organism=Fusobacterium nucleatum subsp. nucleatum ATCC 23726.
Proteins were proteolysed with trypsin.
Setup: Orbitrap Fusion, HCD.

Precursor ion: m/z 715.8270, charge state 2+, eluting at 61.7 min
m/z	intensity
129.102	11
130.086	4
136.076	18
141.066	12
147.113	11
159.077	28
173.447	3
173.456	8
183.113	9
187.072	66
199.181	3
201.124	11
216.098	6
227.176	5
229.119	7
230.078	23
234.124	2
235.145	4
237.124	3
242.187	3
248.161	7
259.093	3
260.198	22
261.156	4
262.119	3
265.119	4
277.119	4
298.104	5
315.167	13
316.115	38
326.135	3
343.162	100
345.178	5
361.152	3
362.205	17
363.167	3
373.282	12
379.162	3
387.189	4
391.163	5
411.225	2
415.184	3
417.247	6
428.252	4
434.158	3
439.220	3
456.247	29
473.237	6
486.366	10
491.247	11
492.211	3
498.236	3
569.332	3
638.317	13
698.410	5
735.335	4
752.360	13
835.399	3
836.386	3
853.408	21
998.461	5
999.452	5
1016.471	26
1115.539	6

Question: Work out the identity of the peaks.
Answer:
ion	m/z
y1 +K	147.113
y2 +T	248.161
y3 +N	362.205
y4 +E	491.247
y5 +F	638.317
y6 +N	752.360
y7 +T	853.408
y8 +Y	1016.471
y9 +V	1115.539
b2 +GE	187.072
b3 +E	316.115
b4 +V	415.184
y1-H2O	129.102
y1-NH3	130.086
y3-NH3	345.178
y4-H2O	473.237
y6-NH3	735.335
y7-H2O	835.399
y7-NH3	836.386
y8-H2O	998.461
y8-NH3	999.452
b3-H2O	298.104
a2	159.077
a4	387.189
int EV-CO	201.124
int TN	216.098
int EV	229.119
int NF-CO	234.124
int YT-CO	237.124
int EE	259.093
int NF	262.119
int YT	265.119
int FE	277.119
int YTN-H2O	361.152
int TNF	363.167
int YTN	379.162
int NFE	391.163
int TNFE	492.211
Imm-Y	136.076

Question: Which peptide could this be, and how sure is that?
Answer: GEEVYTNFENTK
Certainty: 99%

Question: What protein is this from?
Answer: R-phenyllactate dehydratase, medium subunit (fldB, D5RC20), residues 420 to 431.

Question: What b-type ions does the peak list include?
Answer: b2, b3 and b4.

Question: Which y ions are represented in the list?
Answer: y1, y2, y3, y4, y5, y6, y7, y8 and y9.